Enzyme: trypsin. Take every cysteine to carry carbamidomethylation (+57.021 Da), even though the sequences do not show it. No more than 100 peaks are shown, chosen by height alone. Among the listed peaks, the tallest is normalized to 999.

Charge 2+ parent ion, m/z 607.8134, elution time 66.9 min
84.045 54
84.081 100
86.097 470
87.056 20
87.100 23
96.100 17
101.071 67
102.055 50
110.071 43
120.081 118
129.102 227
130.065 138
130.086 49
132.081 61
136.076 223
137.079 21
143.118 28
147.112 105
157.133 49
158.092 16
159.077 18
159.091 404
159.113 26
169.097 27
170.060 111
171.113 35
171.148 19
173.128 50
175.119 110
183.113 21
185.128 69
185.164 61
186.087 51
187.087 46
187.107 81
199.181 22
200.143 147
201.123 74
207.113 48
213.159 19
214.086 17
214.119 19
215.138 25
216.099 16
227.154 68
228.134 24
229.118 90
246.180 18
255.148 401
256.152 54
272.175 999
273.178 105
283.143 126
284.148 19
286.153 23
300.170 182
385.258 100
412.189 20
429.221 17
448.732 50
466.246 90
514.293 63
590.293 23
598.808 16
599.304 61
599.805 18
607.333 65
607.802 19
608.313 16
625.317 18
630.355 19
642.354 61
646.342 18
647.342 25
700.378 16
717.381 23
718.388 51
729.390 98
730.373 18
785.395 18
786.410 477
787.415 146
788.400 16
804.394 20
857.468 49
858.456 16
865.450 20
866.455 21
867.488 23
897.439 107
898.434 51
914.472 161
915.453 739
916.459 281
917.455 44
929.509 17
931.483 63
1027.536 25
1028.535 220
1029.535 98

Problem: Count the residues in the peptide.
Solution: 10 residues.

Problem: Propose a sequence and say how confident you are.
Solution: WLQ[+0.9840]GSQELPR [near certain, 99%]

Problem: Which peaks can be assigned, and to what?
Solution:
84.045  E-H2O immonium
86.097  L/I immonium
87.100  L/I immonium+i
101.071  Q immonium
102.055  E immonium
158.092  y1-NH3
159.091  W immonium
175.119  y1
216.099  int SQ
255.148  y2-NH3
256.152  y2-NH3+i
272.175  y2
273.178  y2+i
300.170  b2
385.258  y3
412.189  b3-NH3
514.293  y4
598.808  precursor-H2O²⁺
599.304  precursor-NH3²⁺
599.805  precursor-NH3²⁺+i
642.354  y5
729.390  y6
786.410  y7
787.415  y7+i
897.439  y8-H2O
898.434  y8-H2O+i
915.453  y8
916.459  y8+i
917.455  y8+2i
1028.535  y9
1029.535  y9+i

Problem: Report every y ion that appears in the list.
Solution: y1, y2, y3, y4, y5, y6, y7, y8 and y9.